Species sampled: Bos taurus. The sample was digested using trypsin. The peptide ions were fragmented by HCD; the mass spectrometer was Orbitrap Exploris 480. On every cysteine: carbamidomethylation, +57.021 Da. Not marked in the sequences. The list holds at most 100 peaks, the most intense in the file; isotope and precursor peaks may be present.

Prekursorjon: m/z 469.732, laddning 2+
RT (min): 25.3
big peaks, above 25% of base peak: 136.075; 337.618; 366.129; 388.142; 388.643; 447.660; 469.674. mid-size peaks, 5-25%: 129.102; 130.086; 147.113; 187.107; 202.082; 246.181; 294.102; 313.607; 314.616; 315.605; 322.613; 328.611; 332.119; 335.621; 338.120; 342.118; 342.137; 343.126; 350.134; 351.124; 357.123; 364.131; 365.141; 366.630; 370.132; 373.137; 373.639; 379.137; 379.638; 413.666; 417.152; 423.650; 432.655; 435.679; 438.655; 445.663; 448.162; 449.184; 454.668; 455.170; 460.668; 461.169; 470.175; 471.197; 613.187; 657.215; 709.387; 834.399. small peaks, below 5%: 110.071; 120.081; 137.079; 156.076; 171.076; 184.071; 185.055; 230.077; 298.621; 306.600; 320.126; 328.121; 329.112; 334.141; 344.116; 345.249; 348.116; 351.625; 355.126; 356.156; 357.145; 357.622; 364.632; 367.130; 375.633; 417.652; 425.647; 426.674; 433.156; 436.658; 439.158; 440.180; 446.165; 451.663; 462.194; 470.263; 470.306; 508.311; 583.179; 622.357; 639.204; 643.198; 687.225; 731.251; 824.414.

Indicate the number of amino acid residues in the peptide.
Length: 8 residues.

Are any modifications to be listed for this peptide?
No, none to report.

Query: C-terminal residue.
Lysine (K)

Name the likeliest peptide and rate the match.
NDSNYVVK (confidence 0.99)

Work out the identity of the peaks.
- y1-H2O+, 129.102
- y1-NH3+, 130.086
- immonium Y, 136.075
- immonium Y 13C, 137.079
- y1+, 147.113
- a2+, 202.082
- b2+, 230.077
- y2+, 246.181
- y3+, 345.249
- y4+, 508.311
- y5+, 622.357
- y6+, 709.387
- y7+, 824.414

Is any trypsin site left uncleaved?
No missed cleavages.

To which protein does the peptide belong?
Mast/stem cell growth factor receptor Kit (KIT, P43481), residues 820 to 827 (shared; other genes: 1).

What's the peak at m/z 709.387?
m/z 709.387 is y6+: the last 6 residues (SNYVVK), charge 1+.

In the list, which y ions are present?
y1, y2, y3, y4, y5, y6 and y7.